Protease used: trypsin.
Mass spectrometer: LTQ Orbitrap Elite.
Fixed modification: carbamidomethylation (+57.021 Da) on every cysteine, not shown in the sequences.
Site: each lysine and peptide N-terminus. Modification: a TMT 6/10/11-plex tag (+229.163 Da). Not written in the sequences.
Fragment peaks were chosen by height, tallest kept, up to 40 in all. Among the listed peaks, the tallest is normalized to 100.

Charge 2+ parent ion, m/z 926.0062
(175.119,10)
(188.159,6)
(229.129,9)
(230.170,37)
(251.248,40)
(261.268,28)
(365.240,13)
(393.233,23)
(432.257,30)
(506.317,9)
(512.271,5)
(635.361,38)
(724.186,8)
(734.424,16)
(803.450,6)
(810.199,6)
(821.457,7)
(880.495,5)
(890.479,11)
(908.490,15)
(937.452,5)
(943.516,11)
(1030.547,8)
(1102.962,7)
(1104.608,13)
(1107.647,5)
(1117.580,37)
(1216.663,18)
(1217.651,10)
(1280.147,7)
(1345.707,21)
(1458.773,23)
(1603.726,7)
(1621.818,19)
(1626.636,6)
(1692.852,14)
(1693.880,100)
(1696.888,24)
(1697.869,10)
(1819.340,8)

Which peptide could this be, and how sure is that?
YIEVSSPVISDSVAR (99%)

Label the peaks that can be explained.
175.119 y1; 229.129 y2-NH3; 230.170 tag ion; 365.240 a1; 393.233 b1; 432.257 y4; 506.317 b2; 512.271 internal-PVISD; 635.361 b3; 734.424 b4; 803.450 b5-H2O; 821.457 b5; 880.495 a6; 890.479 b6-H2O; 908.490 b6; 943.516 y9; 1030.547 y10; 1104.608 b8; 1117.580 y11; 1216.663 y12; 1345.707 y13; 1458.773 y14

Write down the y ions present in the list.
y1, y4, y9, y10, y11, y12, y13 and y14.

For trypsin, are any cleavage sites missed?
None.

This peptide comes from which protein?
Uncharacterized protein (MGAL_10B032120, A0A8B6CYA5), residues 579 to 593.